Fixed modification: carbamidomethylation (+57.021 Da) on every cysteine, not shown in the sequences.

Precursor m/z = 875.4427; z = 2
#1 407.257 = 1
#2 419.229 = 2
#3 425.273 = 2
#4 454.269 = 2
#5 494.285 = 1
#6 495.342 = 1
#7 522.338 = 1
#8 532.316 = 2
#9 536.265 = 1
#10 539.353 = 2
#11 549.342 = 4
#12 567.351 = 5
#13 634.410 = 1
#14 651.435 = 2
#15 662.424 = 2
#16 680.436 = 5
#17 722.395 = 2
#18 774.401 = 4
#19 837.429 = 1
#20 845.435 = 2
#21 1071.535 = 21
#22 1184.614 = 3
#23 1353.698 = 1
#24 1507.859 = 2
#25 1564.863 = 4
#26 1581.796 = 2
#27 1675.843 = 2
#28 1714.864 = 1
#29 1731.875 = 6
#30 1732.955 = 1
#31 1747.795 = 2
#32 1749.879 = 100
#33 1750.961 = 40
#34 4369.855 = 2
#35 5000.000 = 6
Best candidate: APSILSTQDDIDRYR
ID confidence: 0.90
Stretches of unproven order: A1-P2, S3-D9, I11-D12, R13-R15
Identified fragments:
#1 407.257 = 1 none
#2 419.229 = 2 none
#3 425.273 = 2 none
#4 454.269 = 2 none
#5 494.285 = 1 y3
#6 495.342 = 1 none
#7 522.338 = 1 none
#8 532.316 = 2 none
#9 536.265 = 1 none
#10 539.353 = 2 none
#11 549.342 = 4 none
#12 567.351 = 5 none
#13 634.410 = 1 none
#14 651.435 = 2 none
#15 662.424 = 2 none
#16 680.436 = 5 none
#17 722.395 = 2 y5
#18 774.401 = 4 none
#19 837.429 = 1 y6
#20 845.435 = 2 none
#21 1071.535 = 21 none
#22 1184.614 = 3 none
#23 1353.698 = 1 none
#24 1507.859 = 2 none
#25 1564.863 = 4 none
#26 1581.796 = 2 y13
#27 1675.843 = 2 none
#28 1714.864 = 1 none
#29 1731.875 = 6 none
#30 1732.955 = 1 none
#31 1747.795 = 2 none
#32 1749.879 = 100 precursor
#33 1750.961 = 40 none
#34 4369.855 = 2 none
#35 5000.000 = 6 none

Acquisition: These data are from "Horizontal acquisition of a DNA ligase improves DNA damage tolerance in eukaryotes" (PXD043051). Organism: Adineta vaga. Recorded for this sample: material: whole animal soluble protein extract. The peptides result from digestion with trypsin. Instrument | timsTOF Pro.